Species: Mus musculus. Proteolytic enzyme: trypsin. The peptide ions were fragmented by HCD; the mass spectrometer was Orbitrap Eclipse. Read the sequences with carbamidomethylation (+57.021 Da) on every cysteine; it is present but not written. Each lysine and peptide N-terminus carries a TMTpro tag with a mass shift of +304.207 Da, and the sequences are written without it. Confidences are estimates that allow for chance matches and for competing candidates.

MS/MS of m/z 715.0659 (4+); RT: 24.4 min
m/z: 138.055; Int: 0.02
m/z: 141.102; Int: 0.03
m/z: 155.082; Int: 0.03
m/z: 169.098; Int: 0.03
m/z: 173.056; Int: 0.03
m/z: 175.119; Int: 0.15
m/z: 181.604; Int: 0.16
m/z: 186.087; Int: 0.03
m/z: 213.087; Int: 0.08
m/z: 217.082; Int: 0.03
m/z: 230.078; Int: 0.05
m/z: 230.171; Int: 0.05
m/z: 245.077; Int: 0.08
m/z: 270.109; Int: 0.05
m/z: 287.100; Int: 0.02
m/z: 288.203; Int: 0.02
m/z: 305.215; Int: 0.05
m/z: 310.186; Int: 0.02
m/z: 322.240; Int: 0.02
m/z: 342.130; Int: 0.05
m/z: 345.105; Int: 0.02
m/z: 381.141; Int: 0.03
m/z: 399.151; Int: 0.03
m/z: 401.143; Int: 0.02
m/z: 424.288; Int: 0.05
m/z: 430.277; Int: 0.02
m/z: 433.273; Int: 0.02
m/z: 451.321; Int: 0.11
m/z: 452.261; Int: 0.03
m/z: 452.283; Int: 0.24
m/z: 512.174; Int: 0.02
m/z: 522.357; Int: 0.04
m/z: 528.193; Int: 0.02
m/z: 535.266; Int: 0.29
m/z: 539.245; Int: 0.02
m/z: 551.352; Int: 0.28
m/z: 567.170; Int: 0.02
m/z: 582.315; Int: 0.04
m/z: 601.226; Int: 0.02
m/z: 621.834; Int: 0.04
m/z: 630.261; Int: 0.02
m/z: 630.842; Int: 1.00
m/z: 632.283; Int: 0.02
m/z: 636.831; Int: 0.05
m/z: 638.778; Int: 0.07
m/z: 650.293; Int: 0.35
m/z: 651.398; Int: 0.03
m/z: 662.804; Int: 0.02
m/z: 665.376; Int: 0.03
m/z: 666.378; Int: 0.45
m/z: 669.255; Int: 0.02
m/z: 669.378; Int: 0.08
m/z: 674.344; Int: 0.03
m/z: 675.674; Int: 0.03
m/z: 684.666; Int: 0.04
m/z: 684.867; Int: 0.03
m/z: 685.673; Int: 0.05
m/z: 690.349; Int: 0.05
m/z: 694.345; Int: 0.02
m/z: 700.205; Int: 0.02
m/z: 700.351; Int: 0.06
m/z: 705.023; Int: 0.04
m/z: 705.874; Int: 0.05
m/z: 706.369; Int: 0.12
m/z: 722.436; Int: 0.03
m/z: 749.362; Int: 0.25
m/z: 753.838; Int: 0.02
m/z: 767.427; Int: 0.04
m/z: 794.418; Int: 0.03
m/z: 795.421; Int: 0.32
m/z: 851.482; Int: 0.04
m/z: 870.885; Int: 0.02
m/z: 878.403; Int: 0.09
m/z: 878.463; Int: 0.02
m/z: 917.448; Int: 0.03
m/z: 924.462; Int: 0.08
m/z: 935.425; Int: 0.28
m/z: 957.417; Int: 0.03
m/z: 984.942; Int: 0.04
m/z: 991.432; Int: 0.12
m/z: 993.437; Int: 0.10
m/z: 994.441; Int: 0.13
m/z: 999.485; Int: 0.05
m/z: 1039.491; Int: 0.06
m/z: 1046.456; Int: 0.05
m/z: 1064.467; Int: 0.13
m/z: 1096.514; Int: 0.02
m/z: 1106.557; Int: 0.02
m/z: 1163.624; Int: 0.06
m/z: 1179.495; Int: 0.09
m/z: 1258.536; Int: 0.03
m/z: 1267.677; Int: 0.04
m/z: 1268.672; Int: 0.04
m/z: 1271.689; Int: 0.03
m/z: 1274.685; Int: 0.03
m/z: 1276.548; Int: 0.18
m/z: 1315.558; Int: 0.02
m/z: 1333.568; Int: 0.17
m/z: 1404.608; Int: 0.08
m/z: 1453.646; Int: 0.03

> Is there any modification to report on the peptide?
Modifications to report: none.

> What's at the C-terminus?
Arginine, R.

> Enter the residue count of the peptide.
Its length is 24 residues.

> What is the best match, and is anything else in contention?
FVDEEDGGDGQAGPDEGEVDSCLR
Estimated confidence: 0.99

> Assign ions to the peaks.
internal GP 155.082
internal DG 173.056
y1 175.119
internal GQ 186.087
internal PD 213.087
internal DE-CO 217.082
internal DGG 230.078
internal DE 245.077
internal GPD 270.109
internal GGDG 287.100
y2 288.203
tag ion 305.215
internal PDE 342.130
internal DGGD 345.105
internal GPDE 399.151
a1 424.288
b1 452.283
internal PDEGE 528.193
y4 535.266
b2 551.352
y11-NH3 2+ 630.261
y5-H2O 632.283
y11 2+ 638.778
y5 650.293
b3 666.378
y6 749.362
a4 767.427
b4 795.421
y7 878.403
b5 924.462
y8 935.425
b6 1039.491
y9-H2O 1046.456
y9 1064.467
b7 1096.514
y10 1179.495
y11-H2O 1258.536
y11 1276.548
y12-H2O 1315.558
y12 1333.568
y13 1404.608
b11 1453.646

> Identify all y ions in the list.
y1, y2, y4, y5, y6, y7, y8, y9, y10, y11, y12 and y13.

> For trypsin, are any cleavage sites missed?
Missed sites: 0.

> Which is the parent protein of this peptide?
Actin-related protein 2/3 complex subunit 5 (Arpc5, Q9CPW4), residues 24 to 47.

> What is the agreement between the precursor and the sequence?
Calculation gives m/z 715.0652, hence an error of +1.0 ppm.